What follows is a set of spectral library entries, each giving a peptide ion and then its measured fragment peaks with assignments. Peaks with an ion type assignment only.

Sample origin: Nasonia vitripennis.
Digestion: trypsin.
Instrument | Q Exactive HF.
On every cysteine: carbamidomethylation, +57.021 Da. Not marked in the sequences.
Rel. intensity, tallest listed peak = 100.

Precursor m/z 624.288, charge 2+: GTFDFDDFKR
> 120.0807 100 immonium F
> 131.0813 22 a2
> 141.0652 2 b2-H2O
> 159.0760 22 b2
> 175.1187 22 y1
> 221.1276 8 TF-CO internal
> 235.1068 13 FD-CO internal
> 249.1229 2 TF internal
> 263.1018 19 FD internal
> 288.1333 15 b3-H2O
> 303.2125 4 y2
> 364.1507 1 TFD internal
> 378.1252 2 DFD internal
> 403.1588 6 b4-H2O
> 414.2042 14 y6^2
> 421.1706 5 b4
> 450.2810 16 y3
> 471.7190 13 y7^2
> 536.2468 1 y8-H2O^2
> 545.2520 28 y8^2
> 565.3088 20 y4
> 595.7737 4 y9^2
> 615.2837 6 precursor-H2O^2
> 663.3095 1 y5-NH3
> 680.3347 34 y5
> 809.3937 2 y6-H2O
> 827.4011 50 y6
> 924.4224 4 y7-H2O
> 925.4058 4 y7-NH3
> 942.4293 60 y7
> 1089.4961 24 y8
Conf.: 99%

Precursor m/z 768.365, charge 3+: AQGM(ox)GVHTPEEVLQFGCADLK
> 183.0763 19 b2-NH3
> 200.1029 31 b2
> 227.1024 4 PE internal
> 239.1140 2 b3-H2O
> 242.1502 13 LQ internal
> 257.1242 6 b3
> 260.1966 22 y2
> 333.1551 4 QFG internal
> 347.1013 4 CAD internal
> 356.1455 8 PEE internal
> 375.2243 9 y3
> 395.2015 2 GVHT internal
> 404.1216 5 GCAD internal
> 446.2606 9 y4
> 455.2107 5 PEEV internal
> 460.7180 9 y8-H2O^2
> 461.2137 4 y8-NH3^2
> 512.7283 5 b10^2
> 517.7514 2 y9-NH3^2
> 568.2424 7 b11-H2O^2
> 577.2503 35 b11^2
> 606.2947 10 y5
> 617.7764 5 b12-H2O^2
> 626.7851 16 b12^2
> 663.3130 66 y6
> 683.3228 4 b13^2
> 697.3102 5 b7
> 734.3531 5 b8-CH4SO
> 798.3560 17 b8
> 810.3802 100 y7
> 920.4349 12 y8-H2O
> 921.4152 50 y8-NH3
> 938.4398 45 y8
> 950.4625 2 y17^2
> 1024.4573 7 b10
> 1043.9760 6 y19-NH3^2
> 1051.5237 41 y9
> 1089.4998 5 b11-CH4SO
> 1150.5936 7 y10
> 1153.4933 27 b11
> 1224.5743 4 a12
> 1252.5620 26 b12
> 1301.6514 4 b13-CH4SO
> 1365.6450 12 b13
> 1488.6923 2 y13-NH3
> 1493.6931 3 b14
> 1505.7327 14 y13
> 1606.7771 3 y14
Conf.: 99%

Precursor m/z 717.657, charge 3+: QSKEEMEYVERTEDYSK
> 188.1034 2 a2
> 198.0869 9 b2-H2O
> 216.0973 3 b2
> 216.1342 8 y2-H2O
> 234.1446 16 y2
> 316.1958 2 a3
> 326.1806 4 b3-H2O
> 327.1654 1 b3-NH3
> 397.2079 26 y3
> 449.7146 3 y7^2
> 456.2068 7 b4-NH3
> 512.2326 4 y4
> 585.2543 3 b5-NH3
> 645.3051 6 y10^2
> 645.9611 4 y15^3
> 674.9647 1 y16^3
> 709.8225 7 y11^2
> 711.6543 57 precursor-H2O^3
> 711.9844 100 precursor-NH3^3
> 775.3411 11 y12^2
> 811.3538 1 b13-H2O^2
> 830.8594 3 y13-H2O^2
> 831.3666 3 y13-NH3^2
> 839.8687 11 y13^2
> 844.3508 3 b7-H2O
> 845.3332 3 b7-NH3
> 868.8763 19 b14-H2O^2
> 869.3734 27 b14-NH3^2
> 877.8678 3 b14^2
> 895.3888 6 y14-H2O^2
> 904.3839 15 y14^2
> 950.4094 5 b15-H2O^2
> 950.9019 7 b15-NH3^2
> 959.4221 3 b15^2
> 968.4385 9 y15^2
> 993.9233 3 b16-H2O^2
> 994.4242 6 b16-NH3^2
> 1002.9158 3 b16^2
> 1003.4299 4 y16-NH3^2
> 1011.9511 4 y16^2
> 1027.4545 3 y8
> 1126.5331 3 y9
> 1289.5840 3 y10
Conf.: 99%

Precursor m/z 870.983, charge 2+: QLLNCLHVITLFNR
> 120.0809 32 immonium F
> 175.1190 23 y1
> 214.1548 14 a2
> 224.1391 5 b2-H2O
> 242.1500 15 b2
> 355.2357 7 b3
> 436.2290 11 y3
> 500.2849 5 y8^2
> 549.3185 7 y4
> 612.2778 11 b5-NH3
> 629.3036 5 b5
> 650.3628 20 y5
> 693.8668 8 y11^2
> 750.4136 14 y12^2
> 763.4473 33 y6
> 861.4472 7 b7-H2O
> 861.9783 37 precursor-H2O^2
> 862.4766 100 precursor-NH3^2
> 879.4476 5 b7
> 961.5001 11 b8-NH3
> 978.5123 7 b8
> 999.5754 37 y8
> 1074.5707 5 b9-NH3
> 1112.6592 15 y9
> 1272.6849 11 y10
> 1386.7249 15 y11
> 1499.8085 8 y12
Conf.: 99%